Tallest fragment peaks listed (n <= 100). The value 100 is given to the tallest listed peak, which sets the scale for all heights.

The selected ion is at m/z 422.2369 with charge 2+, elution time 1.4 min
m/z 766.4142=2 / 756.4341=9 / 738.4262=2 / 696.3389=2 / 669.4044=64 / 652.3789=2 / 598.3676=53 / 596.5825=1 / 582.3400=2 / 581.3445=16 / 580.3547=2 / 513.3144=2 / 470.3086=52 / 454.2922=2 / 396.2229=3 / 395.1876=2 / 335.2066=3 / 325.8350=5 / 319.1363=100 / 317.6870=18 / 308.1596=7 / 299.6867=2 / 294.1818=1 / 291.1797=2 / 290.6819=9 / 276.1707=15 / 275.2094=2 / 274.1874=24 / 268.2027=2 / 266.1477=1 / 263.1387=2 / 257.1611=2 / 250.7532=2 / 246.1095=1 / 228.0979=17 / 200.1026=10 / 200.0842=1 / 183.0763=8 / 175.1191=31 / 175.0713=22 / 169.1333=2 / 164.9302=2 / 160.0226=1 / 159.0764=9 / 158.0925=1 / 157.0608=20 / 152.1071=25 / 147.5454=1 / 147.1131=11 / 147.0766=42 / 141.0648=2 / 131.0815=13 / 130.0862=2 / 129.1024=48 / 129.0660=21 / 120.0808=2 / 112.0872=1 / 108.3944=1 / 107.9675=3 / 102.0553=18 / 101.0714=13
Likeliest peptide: SSAQK[+68.0262]VR
Confidence: almost certain, 99%
Mods: crotonylation on K5
Chemical formula: C35H62N12O12
Monoisotopic mass: 842.4610 Da
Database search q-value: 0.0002
Order taken from the database: none
Identified fragments: 669.40 -> y5, 598.37 -> y4, 470.31 -> y3, 147.08 -> a2, 175.12 -> y1, 274.19 -> y2, 175.07 -> b2, 157.06 -> b2-H2O, 228.10 -> b3-H2O, 581.34 -> y4-NH3, 131.08 -> internal SA-CO, 101.07 -> imm Q, 200.10 -> internal AQ, 159.08 -> internal SA, 756.43 -> y6, 335.21 -> y5²⁺, 396.22 -> internal AQK[+68.0262], 580.35 -> y4-H2O, 257.16 -> y2-NH3, 652.38 -> y5-NH3, 141.06 -> internal SA-H2O, 299.69 -> y4²⁺, 738.43 -> y6-H2O, 112.09 -> imm R-NH3, 246.11 -> b3, 158.09 -> y1-NH3

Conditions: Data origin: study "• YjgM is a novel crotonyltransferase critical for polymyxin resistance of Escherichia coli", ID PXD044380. Organism: Escherichia coli. Experimental condition: material: whole-cell protein; genotype: wild type; extract: crotonyl-lysine peptide enrichment. The peptides come from proteins digested with trypsin. Instrument: Q Exactive, HCD.